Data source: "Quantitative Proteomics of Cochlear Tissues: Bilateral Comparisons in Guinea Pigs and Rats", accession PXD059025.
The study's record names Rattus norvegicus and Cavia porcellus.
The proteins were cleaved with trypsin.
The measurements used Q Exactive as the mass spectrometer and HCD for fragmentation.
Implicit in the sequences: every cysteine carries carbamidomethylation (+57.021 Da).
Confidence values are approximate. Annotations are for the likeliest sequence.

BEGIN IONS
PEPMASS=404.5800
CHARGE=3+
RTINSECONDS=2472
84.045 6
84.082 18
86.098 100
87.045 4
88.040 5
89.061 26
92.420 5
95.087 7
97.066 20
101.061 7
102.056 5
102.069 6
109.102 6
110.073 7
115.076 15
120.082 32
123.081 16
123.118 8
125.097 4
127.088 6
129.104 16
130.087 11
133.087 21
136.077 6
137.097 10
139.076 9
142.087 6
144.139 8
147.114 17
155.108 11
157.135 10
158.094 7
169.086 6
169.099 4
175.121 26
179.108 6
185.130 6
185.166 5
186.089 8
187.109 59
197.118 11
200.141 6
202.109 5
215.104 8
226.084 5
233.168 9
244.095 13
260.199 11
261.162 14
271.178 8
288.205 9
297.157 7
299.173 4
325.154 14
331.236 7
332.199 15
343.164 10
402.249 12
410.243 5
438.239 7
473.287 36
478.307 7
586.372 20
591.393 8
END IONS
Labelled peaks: y(1) +R at 175.121, y(2) +I at 288.205, y(3) +N at 402.249, y(4) +A at 473.287, y(5) +L at 586.372, b(2) +EN at 244.095, b(3) +V at 343.164, y(1)-NH3 at 158.094, y(2)-NH3 at 271.178, b(2)-H2O at 226.084, b(3)-H2O at 325.154, b(4)-H2O at 438.239, a(1) at 102.056, internal LAN at 299.173, immonium E-H2O at 84.045, immonium L/I at 86.098
Possible sequences:
#1 ENVLAVLANIR | very strong
Precursor mass error: +12.2 ppm; Cleavages seen: 7 of 10; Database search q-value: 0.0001; Protein match: Cochlin (Coch, A0ABK0LJ20); Organism: Rattus norvegicus